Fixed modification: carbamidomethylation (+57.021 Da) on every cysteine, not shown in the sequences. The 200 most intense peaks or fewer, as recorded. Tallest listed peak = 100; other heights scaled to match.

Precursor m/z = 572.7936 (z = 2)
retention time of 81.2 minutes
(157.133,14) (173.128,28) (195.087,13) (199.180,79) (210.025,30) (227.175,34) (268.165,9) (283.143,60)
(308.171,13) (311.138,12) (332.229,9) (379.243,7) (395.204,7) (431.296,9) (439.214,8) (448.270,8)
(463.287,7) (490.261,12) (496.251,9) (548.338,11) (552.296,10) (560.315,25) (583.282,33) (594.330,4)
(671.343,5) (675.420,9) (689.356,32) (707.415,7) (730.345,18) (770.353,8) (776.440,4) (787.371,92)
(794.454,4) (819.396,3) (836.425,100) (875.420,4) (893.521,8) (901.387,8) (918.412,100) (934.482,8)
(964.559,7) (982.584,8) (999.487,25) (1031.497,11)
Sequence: LLMGFSTYGR
Probability: 0.99
Modified residues: none; Chemical formula: C52H81N13O14S; Backbone bonds with an ion: 7 of 9; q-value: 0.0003; Protein: chitinase (LOC106565309, A0A1S3LA77); Precursor neutral mass: 1143.573 Da; Order not fixed by the main ion series: Y8-R10
Assignments:
- a2+, 199.180
- b2+, 227.175
- y5-H2O++, 283.143
- y3+, 395.204
- y4+, 496.251
- y5+, 583.282
- y6+, 730.345
- y7-NH3+, 770.353
- y7+, 787.371
- y8-NH3+, 901.387
- y8+, 918.412
- y9+, 1031.497

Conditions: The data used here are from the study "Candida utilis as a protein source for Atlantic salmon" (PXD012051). Sample organism: Salmo salar. Recorded for this sample: material: blood plasma. The digestion used trypsin. These spectra were measured on Q Exactive.